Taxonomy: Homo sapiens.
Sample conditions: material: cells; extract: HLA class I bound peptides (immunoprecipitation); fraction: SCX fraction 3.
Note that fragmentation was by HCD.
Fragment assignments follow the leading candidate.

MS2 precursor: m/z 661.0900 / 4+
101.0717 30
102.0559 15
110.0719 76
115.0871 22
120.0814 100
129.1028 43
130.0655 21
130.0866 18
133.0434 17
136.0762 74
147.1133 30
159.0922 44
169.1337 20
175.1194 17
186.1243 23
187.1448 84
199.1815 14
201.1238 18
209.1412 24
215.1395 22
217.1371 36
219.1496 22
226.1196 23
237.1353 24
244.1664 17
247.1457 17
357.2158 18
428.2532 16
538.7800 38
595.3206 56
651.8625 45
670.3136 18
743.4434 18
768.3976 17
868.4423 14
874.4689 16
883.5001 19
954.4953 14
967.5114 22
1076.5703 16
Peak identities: 101.0717 (Imm-Q) | 102.0559 (Imm-E) | 110.0719 (Imm-H) | 129.1028 (y1-H2O) | 130.0866 (y1-NH3) | 133.0434 (Imm-C(cam)) | 147.1133 (y1) | 159.0922 (Imm-W) | 209.1412 (a2) | 237.1353 (b2) | 538.7800 (b10++) | 595.3206 (b11++) | 651.8625 (b12++) | 670.3136 (y10++) | 768.3976 (y6)
Top candidate: HVGPTRVEAELLPQC[Carbamidomethyl]WEQINHK - 90%
Molecular formula: C116H181N35O34S
Error: +3.0 ppm
Share of listed intensity explained: 42%
Bonds covered: 6 of 21
Protein match: RAB11-binding protein RELCH (RELCH, Q9P260)
Location: 591-612